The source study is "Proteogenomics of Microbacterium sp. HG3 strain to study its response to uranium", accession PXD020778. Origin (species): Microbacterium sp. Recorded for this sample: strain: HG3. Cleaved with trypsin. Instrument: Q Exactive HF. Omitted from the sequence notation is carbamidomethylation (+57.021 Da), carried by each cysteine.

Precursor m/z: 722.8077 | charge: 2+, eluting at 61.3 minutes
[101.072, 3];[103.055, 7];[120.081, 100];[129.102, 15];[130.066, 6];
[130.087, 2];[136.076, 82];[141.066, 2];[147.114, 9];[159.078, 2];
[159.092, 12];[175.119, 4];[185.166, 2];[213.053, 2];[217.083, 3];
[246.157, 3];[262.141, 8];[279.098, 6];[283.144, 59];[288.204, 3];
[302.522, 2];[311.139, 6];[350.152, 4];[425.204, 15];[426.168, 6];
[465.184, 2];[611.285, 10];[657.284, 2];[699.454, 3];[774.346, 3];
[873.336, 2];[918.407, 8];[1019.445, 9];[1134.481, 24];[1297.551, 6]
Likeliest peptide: FYDTGSYWYDK (0.99)
PTMs: none
Molecular formula: C70H85N13O21
Monoisotopic mass: 1443.5983 Da
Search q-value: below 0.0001
Assigned peaks:
* 120.081 = immonium F
* 129.102 = y1-H2O+
* 130.087 = y1-NH3+
* 136.076 = immonium Y
* 141.066 = TG-H2O internal
* 147.114 = y1+
* 159.078 = TG internal
* 159.092 = immonium W
* 217.083 = DT internal
* 262.141 = y2+
* 279.098 = YD internal
* 283.144 = a2+
* 311.139 = b2+
* 350.152 = YW internal
* 425.204 = y3+
* 426.168 = b3+
* 611.285 = y4+
* 774.346 = y5+
* 918.407 = y7+
* 1019.445 = y8+
* 1134.481 = y9+
* 1297.551 = y10+